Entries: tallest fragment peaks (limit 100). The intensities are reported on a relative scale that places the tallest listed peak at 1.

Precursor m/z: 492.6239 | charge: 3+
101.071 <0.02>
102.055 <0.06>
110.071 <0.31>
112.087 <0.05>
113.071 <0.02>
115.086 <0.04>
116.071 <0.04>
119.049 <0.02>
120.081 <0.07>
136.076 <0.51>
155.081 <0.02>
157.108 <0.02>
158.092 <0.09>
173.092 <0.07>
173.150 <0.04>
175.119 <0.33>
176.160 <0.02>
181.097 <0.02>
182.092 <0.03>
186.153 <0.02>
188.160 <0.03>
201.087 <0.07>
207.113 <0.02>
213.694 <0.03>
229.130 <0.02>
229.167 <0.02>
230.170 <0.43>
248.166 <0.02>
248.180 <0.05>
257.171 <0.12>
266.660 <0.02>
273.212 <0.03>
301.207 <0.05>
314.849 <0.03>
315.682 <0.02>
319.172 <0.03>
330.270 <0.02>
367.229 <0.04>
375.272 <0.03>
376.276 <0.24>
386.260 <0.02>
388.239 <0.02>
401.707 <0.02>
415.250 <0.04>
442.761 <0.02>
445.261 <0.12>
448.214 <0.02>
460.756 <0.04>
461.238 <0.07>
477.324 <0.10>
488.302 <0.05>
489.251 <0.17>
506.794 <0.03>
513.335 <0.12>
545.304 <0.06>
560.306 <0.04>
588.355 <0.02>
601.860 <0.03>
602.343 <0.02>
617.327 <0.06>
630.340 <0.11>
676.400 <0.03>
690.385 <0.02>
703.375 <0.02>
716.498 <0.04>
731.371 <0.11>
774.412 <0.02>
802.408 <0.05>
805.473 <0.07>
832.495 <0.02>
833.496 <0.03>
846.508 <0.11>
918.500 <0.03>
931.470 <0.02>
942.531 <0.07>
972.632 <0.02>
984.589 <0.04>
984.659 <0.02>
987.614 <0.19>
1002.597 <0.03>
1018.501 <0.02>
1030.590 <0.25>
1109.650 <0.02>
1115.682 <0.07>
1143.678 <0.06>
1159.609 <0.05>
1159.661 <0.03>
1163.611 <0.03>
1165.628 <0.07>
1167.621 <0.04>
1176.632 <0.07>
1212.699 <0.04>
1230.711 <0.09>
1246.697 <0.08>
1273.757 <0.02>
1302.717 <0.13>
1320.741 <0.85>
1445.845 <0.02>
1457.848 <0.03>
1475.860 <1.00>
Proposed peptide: [+229.1629]-SGDK[+229.1629]PSLSAR (confident, 99%)
Theoretical neutral mass: 1474.8509 Da; Taxon: Homo sapiens; Order not fixed by the main ion series: G2-D3, P5-S6
Peak assignments:
112.087	imm. R-NH3
157.108	y1-H2O
158.092	y1-NH3
175.119	y1
229.130	y2-NH3
230.170	cleaved tag
315.682	y6^2
489.251	b3
506.794	b6-H2O^2
846.508	b4
987.614	y7
1002.597	a6
1030.590	b6
1115.682	a7
1143.678	b7
1159.661	y9
1212.699	b8-H2O
1230.711	b8
1475.860	precursor

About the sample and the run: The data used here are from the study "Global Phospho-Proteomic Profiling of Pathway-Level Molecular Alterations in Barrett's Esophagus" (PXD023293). Species sampled: Homo sapiens. Cleaved with trypsin. Acquired on Q Exactive HF-X. The software merged each recognised isotope cluster into one peak at charge 1.